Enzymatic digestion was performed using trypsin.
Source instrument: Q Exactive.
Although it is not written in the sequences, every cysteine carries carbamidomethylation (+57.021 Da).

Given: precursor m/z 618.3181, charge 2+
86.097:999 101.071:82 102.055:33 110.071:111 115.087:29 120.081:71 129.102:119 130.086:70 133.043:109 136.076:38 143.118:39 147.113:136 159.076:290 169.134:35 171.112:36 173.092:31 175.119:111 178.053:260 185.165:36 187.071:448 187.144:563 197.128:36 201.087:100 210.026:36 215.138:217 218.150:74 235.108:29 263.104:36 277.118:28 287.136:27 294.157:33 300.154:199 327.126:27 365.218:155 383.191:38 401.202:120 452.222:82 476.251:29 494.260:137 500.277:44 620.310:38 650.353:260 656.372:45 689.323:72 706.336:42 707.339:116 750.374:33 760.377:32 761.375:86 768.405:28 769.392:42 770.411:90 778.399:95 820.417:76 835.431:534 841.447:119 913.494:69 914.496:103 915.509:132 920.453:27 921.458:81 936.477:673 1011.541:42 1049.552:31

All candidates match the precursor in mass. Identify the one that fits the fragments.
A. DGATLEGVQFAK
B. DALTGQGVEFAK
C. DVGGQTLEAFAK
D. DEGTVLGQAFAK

The answer is B.

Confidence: high, 99%
Assignments: 147.113 -> y1, 218.150 -> y2, 365.218 -> y3, 494.260 -> y4, 650.353 -> y6, 778.399 -> y7, 835.431 -> y8, 936.477 -> y9, 1049.552 -> y10, 187.071 -> b2, 300.154 -> b3, 401.202 -> b4, 129.102 -> y1-H2O, 130.086 -> y1-NH3, 476.251 -> y4-H2O, 761.375 -> y7-NH3, 383.191 -> b4-H2O, 159.076 -> a2, 187.144 -> internal-LT-CO, 197.128 -> internal-LT-H2O, 215.138 -> internal-LT, 277.118 -> internal-EF, 287.136 -> internal-TGQ, 86.097 -> Imm-L/I, 101.071 -> Imm-Q, 102.055 -> Imm-E, 120.081 -> Imm-F